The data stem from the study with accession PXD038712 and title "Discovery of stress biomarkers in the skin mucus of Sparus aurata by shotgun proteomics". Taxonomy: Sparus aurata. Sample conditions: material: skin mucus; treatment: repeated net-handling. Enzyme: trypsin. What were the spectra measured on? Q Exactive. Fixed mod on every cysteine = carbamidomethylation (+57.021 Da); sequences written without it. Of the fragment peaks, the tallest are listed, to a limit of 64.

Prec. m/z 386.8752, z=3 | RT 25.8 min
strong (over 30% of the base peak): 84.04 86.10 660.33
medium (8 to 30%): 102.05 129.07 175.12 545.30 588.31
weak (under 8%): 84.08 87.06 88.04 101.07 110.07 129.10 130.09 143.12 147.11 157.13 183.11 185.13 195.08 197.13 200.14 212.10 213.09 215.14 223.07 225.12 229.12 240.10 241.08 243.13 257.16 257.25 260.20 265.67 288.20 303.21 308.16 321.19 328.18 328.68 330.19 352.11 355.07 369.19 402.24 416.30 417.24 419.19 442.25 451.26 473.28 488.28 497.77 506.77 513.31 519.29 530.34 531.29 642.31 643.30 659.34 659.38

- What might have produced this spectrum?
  {"EQELENLRK": "99%"}

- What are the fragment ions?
  84.04 = imm E-H2O, 84.08 = imm K-NH3, 86.10 = imm L/I, 87.06 = imm N, 101.07 = imm Q, 102.05 = a1, 129.10 = y1-H2O, 130.09 = y1-NH3, 147.11 = y1, 200.14 = y3-NH3++, 215.14 = internal-EL-CO, 225.12 = internal-EL-H2O, 240.10 = b2-H2O, 241.08 = b2-NH3, 243.13 = internal-EL, 257.16 = y4-NH3++, 265.67 = y4++, 303.21 = y2, 321.19 = y5-H2O++, 330.19 = y5++, 416.30 = y3, 442.25 = y7-H2O++, 451.26 = y7++, 506.77 = y8-NH3++, 513.31 = y4-NH3, 530.34 = y4, 659.38 = y5

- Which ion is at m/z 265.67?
  m/z 265.67, ion y4++, the last 4 residues (NLRK), charge 2+.

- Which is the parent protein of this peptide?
  Homer scaffold protein 2 (HOMER2, A0A671Y710), residues 276 to 284.

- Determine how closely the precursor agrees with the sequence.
  The error is -0.2 ppm, given a calculated m/z of 386.8753.